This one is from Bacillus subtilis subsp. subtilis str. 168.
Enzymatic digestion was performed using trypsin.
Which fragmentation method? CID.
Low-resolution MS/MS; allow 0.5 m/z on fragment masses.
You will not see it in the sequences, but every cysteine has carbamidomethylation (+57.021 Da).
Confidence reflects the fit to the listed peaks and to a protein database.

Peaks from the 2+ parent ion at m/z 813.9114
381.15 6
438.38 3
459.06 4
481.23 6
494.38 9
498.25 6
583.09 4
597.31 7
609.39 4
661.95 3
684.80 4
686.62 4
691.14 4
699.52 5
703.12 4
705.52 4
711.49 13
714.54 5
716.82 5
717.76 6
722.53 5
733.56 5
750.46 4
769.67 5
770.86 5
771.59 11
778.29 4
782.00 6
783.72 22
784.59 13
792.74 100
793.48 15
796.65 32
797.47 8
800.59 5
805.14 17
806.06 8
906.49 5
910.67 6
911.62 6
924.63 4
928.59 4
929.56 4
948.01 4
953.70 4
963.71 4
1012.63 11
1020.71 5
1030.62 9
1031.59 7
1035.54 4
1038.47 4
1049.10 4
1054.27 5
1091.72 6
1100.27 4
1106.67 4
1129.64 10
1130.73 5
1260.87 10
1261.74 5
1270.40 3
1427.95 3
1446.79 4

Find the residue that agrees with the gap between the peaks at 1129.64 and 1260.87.
The gap is 131.23, which matches methionine (M), residue mass 131.04.

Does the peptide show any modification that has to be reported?
Yes. The peptide carries the following: carbamylation on the N-terminus.

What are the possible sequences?
(carb)-HSVMVTDLQTDPLK [probable, 90%]

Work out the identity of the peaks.
498.25 is b4 | 597.31 is b5 | 805.14 is precursor-H2O^2+ | 1012.63 is y9-H2O | 1030.62 is y9 | 1031.59 is y9 M+1 | 1129.64 is y10 | 1130.73 is y10 M+1 | 1260.87 is y11 | 1261.74 is y11 M+1 | 1446.79 is y13

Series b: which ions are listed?
b4 and b5.

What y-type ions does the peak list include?
y9, y10, y11 and y13.

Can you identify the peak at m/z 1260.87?
Assignment for m/z 1260.87: y11, i.e. the last 11 residues (MVTDLQTDPLK), charge 1+.

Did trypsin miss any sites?
Missed cleavages: none.